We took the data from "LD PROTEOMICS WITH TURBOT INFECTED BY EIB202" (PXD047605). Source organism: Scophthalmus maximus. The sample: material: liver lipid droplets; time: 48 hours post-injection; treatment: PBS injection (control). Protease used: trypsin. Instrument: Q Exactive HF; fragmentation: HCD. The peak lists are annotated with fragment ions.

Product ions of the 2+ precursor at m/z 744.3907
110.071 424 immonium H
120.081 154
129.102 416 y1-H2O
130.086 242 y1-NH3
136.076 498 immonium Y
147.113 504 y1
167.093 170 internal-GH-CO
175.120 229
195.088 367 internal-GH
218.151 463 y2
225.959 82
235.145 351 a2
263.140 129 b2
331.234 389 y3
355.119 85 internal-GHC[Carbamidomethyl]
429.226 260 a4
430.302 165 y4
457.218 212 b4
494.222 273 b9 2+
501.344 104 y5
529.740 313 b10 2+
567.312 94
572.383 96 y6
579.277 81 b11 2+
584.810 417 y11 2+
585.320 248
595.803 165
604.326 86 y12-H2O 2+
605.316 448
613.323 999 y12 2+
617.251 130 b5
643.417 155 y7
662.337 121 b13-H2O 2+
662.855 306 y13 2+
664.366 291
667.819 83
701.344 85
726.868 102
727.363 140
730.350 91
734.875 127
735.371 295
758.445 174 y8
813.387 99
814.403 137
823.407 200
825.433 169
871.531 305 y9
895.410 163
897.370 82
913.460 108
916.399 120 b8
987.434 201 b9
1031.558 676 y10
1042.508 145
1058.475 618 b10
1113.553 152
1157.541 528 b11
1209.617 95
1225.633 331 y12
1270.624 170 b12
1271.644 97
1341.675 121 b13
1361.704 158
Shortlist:
- YVGHC[Carbamidomethyl]LDAAAVLAK | near certain
Modified residues: carbamidomethylation on C5; Matched intensity: 72%; Cleavages seen: 13 of 13; Stretches of unproven order: none